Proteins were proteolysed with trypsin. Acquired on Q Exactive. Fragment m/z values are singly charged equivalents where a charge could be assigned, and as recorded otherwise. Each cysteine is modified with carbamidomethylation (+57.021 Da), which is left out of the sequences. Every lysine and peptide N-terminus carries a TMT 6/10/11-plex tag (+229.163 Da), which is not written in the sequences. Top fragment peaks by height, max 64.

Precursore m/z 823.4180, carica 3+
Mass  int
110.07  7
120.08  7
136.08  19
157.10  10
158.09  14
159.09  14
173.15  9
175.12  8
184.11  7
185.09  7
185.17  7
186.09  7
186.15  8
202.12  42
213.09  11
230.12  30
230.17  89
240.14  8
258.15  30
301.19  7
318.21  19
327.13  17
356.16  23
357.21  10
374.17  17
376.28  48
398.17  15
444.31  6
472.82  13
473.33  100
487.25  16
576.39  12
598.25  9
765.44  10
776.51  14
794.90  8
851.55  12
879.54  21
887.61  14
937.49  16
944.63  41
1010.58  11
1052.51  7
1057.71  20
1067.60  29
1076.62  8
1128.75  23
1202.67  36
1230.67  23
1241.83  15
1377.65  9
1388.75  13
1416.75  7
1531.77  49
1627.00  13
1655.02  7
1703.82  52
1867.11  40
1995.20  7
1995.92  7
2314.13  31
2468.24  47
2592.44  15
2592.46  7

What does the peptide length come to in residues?
Peptide length = 14 residues.

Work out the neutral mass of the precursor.
The m/z less the proton mass (1.00728), all multiplied by 3, is 2467.232 Da.

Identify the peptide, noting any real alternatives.
YKEMGYWDGDYEPK, probability 99%

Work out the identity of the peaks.
immonium Y (136.08), immonium W (159.09), cleaved tag (230.17), y1 (376.28), y2 (473.33), y4 (765.44), b9(2+) (794.90), a3 (851.55), b3 (879.54), y6 (937.49), b4 (1010.58), y7 (1052.51), b5 (1067.60), a6 (1202.67), b6 (1230.67), a7 (1388.75), b7 (1416.75), b8 (1531.77), b10 (1703.82), b12 (1995.92), parent (2468.24)

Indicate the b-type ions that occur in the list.
b3, b4, b5, b6, b7, b8, b9, b10 and b12.

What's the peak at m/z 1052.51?
The ion y7 gives the peak at m/z 1052.51; it corresponds to the last 7 residues (DGDYEPK), charge 1+.

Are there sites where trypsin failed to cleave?
No cut occurred after K2, so the count is 1.